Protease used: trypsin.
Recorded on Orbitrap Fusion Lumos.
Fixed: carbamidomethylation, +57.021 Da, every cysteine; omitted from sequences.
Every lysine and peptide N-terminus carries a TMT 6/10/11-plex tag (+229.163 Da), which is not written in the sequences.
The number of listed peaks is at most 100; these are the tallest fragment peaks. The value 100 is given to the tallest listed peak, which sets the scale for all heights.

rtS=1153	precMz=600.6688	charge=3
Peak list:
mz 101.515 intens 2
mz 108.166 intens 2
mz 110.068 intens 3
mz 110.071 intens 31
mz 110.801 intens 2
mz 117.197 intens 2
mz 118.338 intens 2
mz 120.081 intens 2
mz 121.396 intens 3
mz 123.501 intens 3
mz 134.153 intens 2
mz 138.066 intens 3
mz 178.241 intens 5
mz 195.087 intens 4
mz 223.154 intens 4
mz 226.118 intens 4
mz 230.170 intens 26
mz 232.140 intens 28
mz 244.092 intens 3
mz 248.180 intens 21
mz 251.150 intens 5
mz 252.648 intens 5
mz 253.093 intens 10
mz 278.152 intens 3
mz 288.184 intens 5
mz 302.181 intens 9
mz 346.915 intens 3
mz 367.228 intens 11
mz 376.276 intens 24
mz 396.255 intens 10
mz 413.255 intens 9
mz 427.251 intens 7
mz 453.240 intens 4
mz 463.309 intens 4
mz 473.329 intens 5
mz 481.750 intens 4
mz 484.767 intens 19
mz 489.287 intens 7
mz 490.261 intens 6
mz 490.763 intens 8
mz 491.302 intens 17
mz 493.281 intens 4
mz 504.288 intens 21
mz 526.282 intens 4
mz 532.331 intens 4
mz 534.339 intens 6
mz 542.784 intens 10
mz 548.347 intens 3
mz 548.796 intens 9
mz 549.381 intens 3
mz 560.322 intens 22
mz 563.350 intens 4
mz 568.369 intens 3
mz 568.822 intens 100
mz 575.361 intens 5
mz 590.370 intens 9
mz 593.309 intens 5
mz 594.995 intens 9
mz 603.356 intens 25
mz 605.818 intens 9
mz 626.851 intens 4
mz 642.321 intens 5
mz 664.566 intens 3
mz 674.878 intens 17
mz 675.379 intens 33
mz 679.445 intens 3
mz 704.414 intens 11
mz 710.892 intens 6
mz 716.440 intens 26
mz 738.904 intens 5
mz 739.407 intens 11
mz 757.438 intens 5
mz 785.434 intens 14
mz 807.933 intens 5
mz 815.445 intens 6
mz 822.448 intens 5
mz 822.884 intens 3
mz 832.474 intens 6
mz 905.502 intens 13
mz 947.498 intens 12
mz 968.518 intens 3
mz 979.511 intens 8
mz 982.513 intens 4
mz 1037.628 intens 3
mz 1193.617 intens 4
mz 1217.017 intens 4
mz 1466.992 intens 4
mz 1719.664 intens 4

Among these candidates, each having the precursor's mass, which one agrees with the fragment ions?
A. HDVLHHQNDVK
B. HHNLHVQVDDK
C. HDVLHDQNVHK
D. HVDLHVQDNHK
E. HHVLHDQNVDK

Which one? E, HHVLHDQNVDK.

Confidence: 99%
Fragment ions:
mz,ion
110.071,immonium H
230.170,whole tag
252.648,b2²⁺
302.181,b3²⁺
367.228,b1
376.276,y1
427.251,b5²⁺
484.767,b6²⁺
491.302,y2
504.288,b2
542.784,y7²⁺
548.796,b7²⁺
575.361,a3
590.370,y3
594.995,prec-NH3³⁺
603.356,b3
605.818,b8²⁺
704.414,y4
716.440,b4
815.445,y5-NH3
832.474,y5
947.498,y6
968.518,b6